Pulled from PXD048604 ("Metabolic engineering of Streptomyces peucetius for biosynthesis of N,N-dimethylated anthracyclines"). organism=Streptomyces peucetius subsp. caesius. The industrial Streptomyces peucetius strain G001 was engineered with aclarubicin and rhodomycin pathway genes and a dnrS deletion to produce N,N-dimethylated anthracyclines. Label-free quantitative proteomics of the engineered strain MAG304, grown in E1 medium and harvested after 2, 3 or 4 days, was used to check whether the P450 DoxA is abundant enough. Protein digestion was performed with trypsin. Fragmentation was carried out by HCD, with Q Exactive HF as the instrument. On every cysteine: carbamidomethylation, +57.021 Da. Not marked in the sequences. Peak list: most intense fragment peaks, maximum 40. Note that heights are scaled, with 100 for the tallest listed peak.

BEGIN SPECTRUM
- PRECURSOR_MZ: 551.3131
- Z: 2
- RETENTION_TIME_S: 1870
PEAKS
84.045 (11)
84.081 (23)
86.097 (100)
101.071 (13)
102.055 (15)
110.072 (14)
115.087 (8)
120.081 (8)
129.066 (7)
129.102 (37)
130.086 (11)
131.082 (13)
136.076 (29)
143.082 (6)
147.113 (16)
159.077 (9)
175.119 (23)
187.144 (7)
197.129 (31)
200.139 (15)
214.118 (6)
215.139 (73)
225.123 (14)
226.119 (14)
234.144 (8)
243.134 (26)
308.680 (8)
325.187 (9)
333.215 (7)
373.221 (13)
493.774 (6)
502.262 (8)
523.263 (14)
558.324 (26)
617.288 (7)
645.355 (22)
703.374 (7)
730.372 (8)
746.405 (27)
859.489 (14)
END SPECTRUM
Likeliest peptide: ELLTSPQVSK (very strong, 99%)
Calculated mass: 1100.6077 Da | Error: +3.5 ppm | Cleavages seen: 7 of 9 | Species: Streptomyces peucetius | Order taken from the database: E1-L2, P6-Q7
Peak annotations:
y1 147.113
y2 234.144
y3 333.215
y5 558.324
y6 645.355
y7 746.405
y8 859.489
b2 243.134
y1-H2O 129.102
y1-NH3 130.086
b2-H2O 225.123
a1 102.055
a2 215.139
internal-PQ 226.119
internal-PQV 325.187
E-H2O immonium 84.045
K-NH3 immonium 84.081
L/I immonium 86.097
Q immonium 101.071